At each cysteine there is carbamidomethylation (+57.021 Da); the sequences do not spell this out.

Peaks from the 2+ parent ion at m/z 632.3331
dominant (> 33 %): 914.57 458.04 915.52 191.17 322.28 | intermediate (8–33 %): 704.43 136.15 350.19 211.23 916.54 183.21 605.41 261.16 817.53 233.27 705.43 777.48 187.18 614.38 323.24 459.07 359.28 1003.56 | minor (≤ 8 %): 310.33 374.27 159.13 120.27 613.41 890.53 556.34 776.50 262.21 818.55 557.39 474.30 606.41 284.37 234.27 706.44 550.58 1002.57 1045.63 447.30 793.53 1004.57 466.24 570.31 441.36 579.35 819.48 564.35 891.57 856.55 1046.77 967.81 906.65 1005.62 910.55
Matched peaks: 159.13 [imm(W)]; 322.28 [a2]; 350.19 [b2]; 359.28 [y3]; 447.30 [b3]; 458.04 [y8++]; 474.30 [y4]; 605.41 [y5]; 606.41 [y5 isotope]; 704.43 [y6]; 705.43 [y6 isotope]; 817.53 [y7]; 818.55 [y7 isotope]; 914.57 [y8]; 915.52 [y8 isotope]
Shortlist:
* YWPLVMDIAR - 99%
Modified residues: none
Intensity explained: 55%
Bonds covered: 6 of 9
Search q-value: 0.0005
Measured neutral mass: 1262.652 Da

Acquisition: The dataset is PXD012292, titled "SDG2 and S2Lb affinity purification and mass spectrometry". The specimen is from Arabidopsis thaliana. Proteins were digested with trypsin. The instrument used was Orbitrap Fusion. Fragment tolerance: 0.5 m/z.